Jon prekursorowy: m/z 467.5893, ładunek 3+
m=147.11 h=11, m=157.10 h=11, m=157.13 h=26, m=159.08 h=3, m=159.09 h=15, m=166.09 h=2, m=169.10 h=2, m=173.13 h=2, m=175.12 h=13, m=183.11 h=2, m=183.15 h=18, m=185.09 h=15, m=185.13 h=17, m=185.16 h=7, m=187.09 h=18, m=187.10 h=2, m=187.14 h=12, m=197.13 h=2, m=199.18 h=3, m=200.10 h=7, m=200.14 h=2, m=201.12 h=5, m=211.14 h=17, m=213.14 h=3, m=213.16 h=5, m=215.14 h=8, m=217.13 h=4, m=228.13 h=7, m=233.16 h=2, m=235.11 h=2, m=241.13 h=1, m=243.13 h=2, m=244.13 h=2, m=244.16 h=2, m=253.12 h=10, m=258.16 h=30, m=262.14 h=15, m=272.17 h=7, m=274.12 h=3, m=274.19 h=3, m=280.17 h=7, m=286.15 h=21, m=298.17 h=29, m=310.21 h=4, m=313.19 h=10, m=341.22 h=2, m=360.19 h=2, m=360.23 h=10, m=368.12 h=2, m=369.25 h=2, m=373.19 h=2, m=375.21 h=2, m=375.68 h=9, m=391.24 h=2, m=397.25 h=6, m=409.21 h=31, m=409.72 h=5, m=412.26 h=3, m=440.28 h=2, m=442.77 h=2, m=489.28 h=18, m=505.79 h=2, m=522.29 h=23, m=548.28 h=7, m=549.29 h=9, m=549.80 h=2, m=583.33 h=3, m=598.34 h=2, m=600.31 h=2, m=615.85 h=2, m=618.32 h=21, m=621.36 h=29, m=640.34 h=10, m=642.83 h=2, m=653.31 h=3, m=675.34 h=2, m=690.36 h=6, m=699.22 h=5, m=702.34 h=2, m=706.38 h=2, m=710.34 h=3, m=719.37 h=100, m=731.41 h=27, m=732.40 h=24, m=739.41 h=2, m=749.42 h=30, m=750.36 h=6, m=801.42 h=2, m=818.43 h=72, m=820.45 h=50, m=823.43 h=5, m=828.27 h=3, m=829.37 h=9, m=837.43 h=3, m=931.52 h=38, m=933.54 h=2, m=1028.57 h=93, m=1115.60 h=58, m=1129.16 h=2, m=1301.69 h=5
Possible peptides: {"VWSPLVTEEGKR": "almost certain, 99%"}
PTMs: none
Theoretical neutral mass: 1399.7460 Da
Matched intensity: 55%
Source protein: PDZ and LIM domain protein 1 (PDLIM1, O00151)
Neutral mass: 1399.746 Da
Residues the ladder does not order: G10-K11
What each peak is: 175.12 = y1, 360.23 = y3, 489.28 = y4, 618.32 = y5, 719.37 = y6, 818.43 = y7, 409.72 = y7 2+, 931.52 = y8, 1028.57 = y9, 1115.60 = y10, 1301.69 = y11, 286.15 = b2, 373.19 = b3, 600.31 = y5-H2O, 702.34 = y6-NH3, 505.79 = y9-H2O 2+, 642.83 = y11-NH3 2+, 258.16 = a2, 157.10 = internal SP-CO, 173.13 = internal VT-CO, 183.11 = internal VT-H2O, 183.15 = internal PL-CO, 185.09 = internal SP, 185.16 = internal LV-CO, 201.12 = internal VT, 211.14 = internal PL, 213.16 = internal LV, 274.12 = internal WS, 280.17 = internal SPL-H2O, 298.17 = internal SPL, 310.21 = internal PLV, 397.25 = internal SPLV, 159.09 = imm. W

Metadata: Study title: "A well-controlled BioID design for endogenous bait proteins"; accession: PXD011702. The biological source of the sample is Homo sapiens. Experimental condition: strain: HCT116; material: cells; treatment: doxorubicin and biotin; dose: doxorubicin 1 µM; biotin 50 µM; time: 24 h; medium: McCoy's 5A with dialyzed FBS; extract: streptavidin enrichment of biotinylated proteins. Peptides were generated by digestion with trypsin. For these measurements the instrument was Q Exactive. Where isotope peaks gave a fragment's charge, it was converted to its singly charged m/z.